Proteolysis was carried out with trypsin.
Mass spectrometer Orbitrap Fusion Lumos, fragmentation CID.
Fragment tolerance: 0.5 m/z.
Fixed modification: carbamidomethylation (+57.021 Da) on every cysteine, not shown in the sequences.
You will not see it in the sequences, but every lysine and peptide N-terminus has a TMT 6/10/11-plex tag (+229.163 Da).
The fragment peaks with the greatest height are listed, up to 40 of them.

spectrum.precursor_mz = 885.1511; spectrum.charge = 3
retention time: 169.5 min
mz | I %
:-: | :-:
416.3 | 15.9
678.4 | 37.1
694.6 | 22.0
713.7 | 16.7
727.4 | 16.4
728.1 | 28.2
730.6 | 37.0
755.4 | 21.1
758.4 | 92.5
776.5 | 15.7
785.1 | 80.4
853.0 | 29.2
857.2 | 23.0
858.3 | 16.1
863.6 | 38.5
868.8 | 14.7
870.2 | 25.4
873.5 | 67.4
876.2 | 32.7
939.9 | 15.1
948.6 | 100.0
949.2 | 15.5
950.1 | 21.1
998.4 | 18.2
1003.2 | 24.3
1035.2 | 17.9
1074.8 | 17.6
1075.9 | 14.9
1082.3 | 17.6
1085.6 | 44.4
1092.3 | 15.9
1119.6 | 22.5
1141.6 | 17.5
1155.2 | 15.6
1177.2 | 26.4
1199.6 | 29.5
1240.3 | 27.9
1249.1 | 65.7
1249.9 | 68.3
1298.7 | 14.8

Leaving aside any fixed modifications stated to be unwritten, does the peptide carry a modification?
None to report.

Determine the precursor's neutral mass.
2652.431 Da, the result of (m/z minus 1.00728) times 3.

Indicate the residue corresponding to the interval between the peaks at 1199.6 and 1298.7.
Gap: 99.1 | Match: valine (V) | Residue mass: 99.1

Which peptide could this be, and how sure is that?
AAVNGLWGKVNPDDVGGEALGR
ID confidence: very high, 99%

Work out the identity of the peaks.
{"416.3": "y(4)", "678.4": "b(9)++", "727.4": "a(6)", "728.1": "b(10)++", "755.4": "b(6)", "758.4": "y(8)", "785.1": "b(11)++", "857.2": "y(15)++", "873.5": "y(9)", "948.6": "b(14)++", "950.1": "y(16)++", "998.4": "b(15)++", "1035.2": "y(18)++", "1085.6": "y(11)", "1092.3": "y(19)++", "1119.6": "b(18)++", "1141.6": "y(20)++", "1155.2": "b(19)++", "1177.2": "y(21)++", "1199.6": "y(12)", "1240.3": "b(21)++", "1298.7": "y(13)"}

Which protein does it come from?
Hemoglobin subunit beta-1 (Hbb, P02091), residues 10 to 31 (not unique: other genes encoding it, 1).